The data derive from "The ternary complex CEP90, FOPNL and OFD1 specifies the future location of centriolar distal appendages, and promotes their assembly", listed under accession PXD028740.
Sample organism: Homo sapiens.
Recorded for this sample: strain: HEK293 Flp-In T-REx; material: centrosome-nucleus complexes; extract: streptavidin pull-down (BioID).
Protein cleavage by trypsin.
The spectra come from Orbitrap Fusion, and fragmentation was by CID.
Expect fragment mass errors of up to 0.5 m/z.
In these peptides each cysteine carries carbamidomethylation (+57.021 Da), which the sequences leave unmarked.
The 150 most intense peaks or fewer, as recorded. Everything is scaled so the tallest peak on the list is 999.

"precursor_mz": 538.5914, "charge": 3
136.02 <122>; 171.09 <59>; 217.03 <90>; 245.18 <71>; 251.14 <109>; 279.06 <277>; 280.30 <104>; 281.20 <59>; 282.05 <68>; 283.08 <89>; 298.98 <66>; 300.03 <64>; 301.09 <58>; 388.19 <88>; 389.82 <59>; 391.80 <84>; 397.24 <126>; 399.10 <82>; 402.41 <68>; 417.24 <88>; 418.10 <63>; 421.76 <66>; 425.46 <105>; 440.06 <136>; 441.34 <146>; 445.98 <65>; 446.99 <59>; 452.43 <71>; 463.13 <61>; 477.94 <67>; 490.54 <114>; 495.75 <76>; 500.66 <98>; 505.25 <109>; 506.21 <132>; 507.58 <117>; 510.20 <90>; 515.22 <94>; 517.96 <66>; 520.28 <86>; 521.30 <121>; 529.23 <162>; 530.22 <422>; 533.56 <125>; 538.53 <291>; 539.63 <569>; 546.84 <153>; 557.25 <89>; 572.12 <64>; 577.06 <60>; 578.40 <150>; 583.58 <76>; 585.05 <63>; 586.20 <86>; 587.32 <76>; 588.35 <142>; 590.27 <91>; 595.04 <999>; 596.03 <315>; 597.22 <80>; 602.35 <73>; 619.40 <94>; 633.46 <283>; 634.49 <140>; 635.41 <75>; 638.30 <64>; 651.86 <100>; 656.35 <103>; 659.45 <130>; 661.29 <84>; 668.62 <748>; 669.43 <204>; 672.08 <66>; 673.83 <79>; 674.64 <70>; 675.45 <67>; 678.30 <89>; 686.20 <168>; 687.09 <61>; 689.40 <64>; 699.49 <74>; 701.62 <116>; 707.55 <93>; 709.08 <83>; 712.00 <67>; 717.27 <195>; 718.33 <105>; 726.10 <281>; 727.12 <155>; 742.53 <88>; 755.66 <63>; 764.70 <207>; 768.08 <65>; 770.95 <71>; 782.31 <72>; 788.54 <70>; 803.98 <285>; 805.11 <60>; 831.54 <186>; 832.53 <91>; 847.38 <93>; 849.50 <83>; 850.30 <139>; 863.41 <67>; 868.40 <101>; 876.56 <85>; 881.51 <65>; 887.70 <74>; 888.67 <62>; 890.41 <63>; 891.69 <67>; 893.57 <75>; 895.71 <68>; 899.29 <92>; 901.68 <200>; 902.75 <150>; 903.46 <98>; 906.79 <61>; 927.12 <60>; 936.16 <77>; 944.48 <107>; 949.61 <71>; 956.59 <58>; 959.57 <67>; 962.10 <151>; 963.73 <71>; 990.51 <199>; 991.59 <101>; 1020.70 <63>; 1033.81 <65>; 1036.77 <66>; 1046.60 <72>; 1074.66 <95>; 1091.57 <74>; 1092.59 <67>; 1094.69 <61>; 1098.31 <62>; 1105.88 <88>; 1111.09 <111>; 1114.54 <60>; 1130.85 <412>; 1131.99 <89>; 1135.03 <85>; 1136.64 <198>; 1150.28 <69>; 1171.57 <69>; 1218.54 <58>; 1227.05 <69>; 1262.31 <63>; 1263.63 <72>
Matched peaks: 588.35 y4; 717.27 y5; 903.46 y7; 452.43 y7²⁺; 990.51 y8; 495.75 y8²⁺; 1091.57 y9; 595.04 y10²⁺; 668.62 y11²⁺; 726.10 y12²⁺; 279.06 b2; 651.86 b11²⁺; 251.14 a2; 136.02 imm. Y; 718.33 y5 isotope; 991.59 y8 isotope
Leading candidate: YDFPTSSVEYIHR
How sure: almost certain
PTMs: none; Mass error: +0.1 ppm; Explained intensity: 21%; Bonds covered: 9 of 12; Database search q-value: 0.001; Source protein: Probable ATP-dependent RNA helicase DDX52 (DDX52, Q9Y2R4); Residues: 487-499; Species: Homo sapiens; Measured neutral mass: 1612.752 Da; Cleavage: one end was not made by the enzyme; Stretches of unproven order: S7-V8, Y10-I11, H12-R13